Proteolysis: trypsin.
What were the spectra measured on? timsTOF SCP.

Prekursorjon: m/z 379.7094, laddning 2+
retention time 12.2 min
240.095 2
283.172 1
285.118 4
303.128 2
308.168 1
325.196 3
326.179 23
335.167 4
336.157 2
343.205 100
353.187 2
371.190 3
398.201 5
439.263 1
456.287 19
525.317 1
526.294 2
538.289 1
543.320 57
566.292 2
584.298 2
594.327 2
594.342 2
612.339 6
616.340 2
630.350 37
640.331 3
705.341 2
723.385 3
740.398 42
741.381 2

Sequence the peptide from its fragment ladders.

From precursor m/z 379.7094 and charge 2+, the neutral mass comes to 757.404 Da.

y-ion series, C-terminus onward, starting at 19.018 (water plus a proton):
y? 343.205: +324.187 = a gap (residues unknown)
y? 456.287: +113.082 = L/I
y? 543.320: +87.033 = S
y? 630.350: +87.030 = S
Intact peptide (MH+) less the final y ion: 128.06 = Q

b ions read from the N-terminal end; the starting point is a proton (1.007):
b? 303.128: +302.121 = a gap (residues unknown)
b? 584.298: +281.170 = a gap (residues unknown)
Remaining mass between the last b ion and MH+ - H2O: 156.10 = R

Across the two ladders, b 584.298 to the complement of y 343.205: 168.08 = a gap that may be A + P (this step gives no order)

That gives QSSL[gap 168.08]R; these steps do not settle the rest. Any L could be I.

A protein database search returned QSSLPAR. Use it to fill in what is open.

168.08: PA, 168.090 by calculation
Peptide mass: 757.408 Da (calculated).

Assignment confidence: 99%
Fragment annotation:
b3-H2O: 285.12
b3: 303.13
y3-H2O: 325.20
y3-NH3: 326.18
y3: 343.21
b4-H2O: 398.20
y4-NH3: 439.26
y4: 456.29
y5-NH3: 526.29
y5: 543.32
b6-H2O: 566.29
b6: 584.30
y6-H2O: 612.34
y6: 630.35